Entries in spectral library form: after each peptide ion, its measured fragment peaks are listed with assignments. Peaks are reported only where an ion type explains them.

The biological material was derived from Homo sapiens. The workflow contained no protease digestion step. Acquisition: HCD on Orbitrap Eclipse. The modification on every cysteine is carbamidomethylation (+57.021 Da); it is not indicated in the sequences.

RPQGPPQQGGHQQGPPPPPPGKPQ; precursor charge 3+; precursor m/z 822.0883
<pre>
(244.128 | 100) (y2)
(727.355 | 66) (b14(2+))
(380.229 | 65) (int(PPGK))
(775.881 | 29) (b15(2+))
(817.454 | 28) (y8)
(623.352 | 27) (y6)
(720.399 | 27) (y7)
(1111.064 | 25) (b22(2+))
(1003.505 | 24) (b10)
(283.175 | 23) (int(PGK))
(634.813 | 23) (b12(2+))
(477.279 | 23) (int(PPPGK))
(824.406 | 21) (b16(2+))
(699.339 | 20) (b13(2+) M+1)
(1453.714 | 20) (b14)
(698.838 | 20) (b13(2+))
(147.075 | 19) (y1)
(570.791 | 18) (b11(2+))
(816.410 | 17) (parent-NH3(3+))
(574.330 | 16) (int(PPPPGK))
(914.505 | 16) (y9)
(872.933 | 14) (b17(2+))
(1140.548 | 13) (b11)
(718.845 | 13) (b14-NH3(2+))
(1068.574 | 11) (y11)
(506.284 | 11) (y10(2+))
(889.465 | 10) (b8)
(800.424 | 9) (y8-NH3)
(690.333 | 9) (b13-NH3(2+))
(1425.695 | 8) (a14)
(526.290 | 8) (y5)
(439.234 | 8) (b4)
(195.113 | 8) (int(PP))
(946.486 | 7) (b9)
(254.160 | 7) (b2)
(1047.033 | 6) (b21(2+))
(1011.543 | 6) (y10)
</pre>
Est. probability: 99%

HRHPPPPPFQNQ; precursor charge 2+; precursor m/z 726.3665
<pre>
(431.226 | 100) (b3)
(294.166 | 94) (b2)
(827.398 | 67) (y7)
(1021.509 | 59) (y9)
(730.355 | 55) (y6)
(532.277 | 39) (b9(2+))
(924.473 | 39) (y8)
(277.141 | 34) (b2-NH3)
(653.329 | 29) (b11(2+))
(410.224 | 28) (b7(2+))
(528.279 | 26) (b4)
(261.122 | 23) (y2)
(129.065 | 17) (y1-H2O)
</pre>
Est. probability: 99%

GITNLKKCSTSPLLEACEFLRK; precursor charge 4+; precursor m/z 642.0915
<pre>
(143.118 | 100) (a2)
(799.095 | 76) (y20(3+))
(1052.524 | 56) (y8)
(852.449 | 49) (y6)
(216.100 | 49) (int(TN))
(923.486 | 48) (y7)
(692.411 | 37) (y5)
(688.382 | 34) (y11(2+))
(1165.593 | 34) (y9)
(563.371 | 29) (y4)
(638.106 | 27) (parent-NH3(4+) M+1)
(129.103 | 26) (y1-H2O)
(171.114 | 24) (b2)
(637.851 | 19) (parent-NH3(4+))
(906.443 | 18) (y7-NH3)
(700.891 | 17) (b13(2+))
(462.249 | 16) (y7(2+))
(732.398 | 15) (y12(2+) M+1)
(782.425 | 14) (y13(2+))
(595.827 | 14) (b11(2+))
(825.932 | 13) (y14(2+))
(200.142 | 13) (y3-NH3(2+))
(765.418 | 12) (y19(3+))
(637.595 | 12) (parent-H2O(4+))
(133.043 | 12) (immonium C(cam))
(272.164 | 12) (b3)
(731.901 | 11) (y12(2+))
(1034.512 | 11) (y8-H2O)
(526.773 | 11) (y8(2+))
</pre>
Est. probability: 99%

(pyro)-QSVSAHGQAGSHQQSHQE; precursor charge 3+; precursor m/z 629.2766
<pre>
(623.605 | 100) (parent-NH3(3+))
(258.108 | 96) (y2-H2O)
(367.160 | 70) (b4-H2O)
(593.267 | 64) (b6)
(565.275 | 62) (a6)
(778.345 | 59) (b8)
(737.316 | 59) (b15(2+))
(259.093 | 58) (y2-NH3)
(715.805 | 56) (y13(2+))
(647.292 | 53) (y12(2+))
(739.310 | 49) (y6-NH3)
(975.410 | 47) (b11-H2O)
(623.282 | 46) (parent-H2O(3+))
(797.353 | 42) (b16-NH3(2+))
(385.170 | 41) (b4)
(650.294 | 41) (b7)
(805.855 | 40) (b16(2+))
(993.436 | 39) (b11)
(266.124 | 36) (int(AHG))
(796.845 | 34) (b16-H2O(2+))
(728.328 | 33) (b15-H2O(2+))
(707.299 | 32) (y13-NH3(2+))
(276.121 | 31) (y2)
(756.336 | 30) (y6)
(447.200 | 30) (y7(2+))
</pre>
Est. probability: 99%